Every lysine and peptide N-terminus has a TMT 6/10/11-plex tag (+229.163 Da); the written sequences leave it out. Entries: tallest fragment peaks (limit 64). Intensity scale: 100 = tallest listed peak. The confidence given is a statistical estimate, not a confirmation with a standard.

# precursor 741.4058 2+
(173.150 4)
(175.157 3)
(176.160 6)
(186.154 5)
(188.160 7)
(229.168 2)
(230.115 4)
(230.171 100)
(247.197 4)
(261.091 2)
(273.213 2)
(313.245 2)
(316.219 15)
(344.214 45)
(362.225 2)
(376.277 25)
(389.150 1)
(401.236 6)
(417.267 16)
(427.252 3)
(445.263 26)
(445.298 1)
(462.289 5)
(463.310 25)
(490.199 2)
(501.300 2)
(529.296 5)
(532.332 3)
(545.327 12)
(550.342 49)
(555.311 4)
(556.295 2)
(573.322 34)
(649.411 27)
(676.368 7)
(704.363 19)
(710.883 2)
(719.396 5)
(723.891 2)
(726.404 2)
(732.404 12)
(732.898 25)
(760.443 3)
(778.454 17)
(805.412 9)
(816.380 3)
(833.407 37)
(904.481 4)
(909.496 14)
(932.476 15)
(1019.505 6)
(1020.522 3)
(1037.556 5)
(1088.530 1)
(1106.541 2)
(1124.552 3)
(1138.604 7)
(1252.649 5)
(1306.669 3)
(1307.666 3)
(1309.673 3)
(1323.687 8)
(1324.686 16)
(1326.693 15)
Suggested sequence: NTQMEVSSK
Confidence: very high
Not ruled out: -
Modifications: only the fixed ones
Precursor error: +0.6 ppm
Matched intensity: 83%
Bonds covered: 8 of 8
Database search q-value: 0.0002
Taxon: Drosophila melanogaster
Fragment annotation:
  230.115 internal TQ
  230.171 cleaved tag
  261.091 internal ME
  316.219 a_1
  344.214 b_1
  376.277 y_1
  389.150 internal QME
  417.267 a_2
  427.252 b_2-H2O
  445.263 b_2
  445.298 y_2-H2O
  463.310 y_2
  490.199 internal TQME
  532.332 y_3-H2O
  545.327 a_3
  550.342 y_3
  555.311 b_3-H2O
  556.295 b_3-NH3
  573.322 b_3
  649.411 y_4
  676.368 a_4
  704.363 b_4
  732.404 precursor-H2O^2
  732.898 precursor-NH3^2
  760.443 y_5-H2O
  778.454 y_5
  805.412 a_5
  816.380 b_5-NH3
  833.407 b_5
  904.481 a_6
  909.496 y_6
  932.476 b_6
  1019.505 b_7
  1020.522 y_7-NH3
  1037.556 y_7
  1088.530 b_8-H2O
  1106.541 b_8
  1138.604 y_8

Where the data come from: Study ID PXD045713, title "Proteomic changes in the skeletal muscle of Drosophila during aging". The sample analysed here came from Drosophila melanogaster. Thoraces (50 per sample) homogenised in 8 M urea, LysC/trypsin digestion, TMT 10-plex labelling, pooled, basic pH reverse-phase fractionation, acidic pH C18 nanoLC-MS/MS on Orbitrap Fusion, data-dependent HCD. Experimental condition: run type: fraction series; strain: w1118; material: thorax (skeletal muscle), male; mixed conditions: age 1 week and 8 weeks; fraction: 12. Proteins were proteolysed with trypsin. Instrument: Orbitrap Fusion; fragmentation: HCD.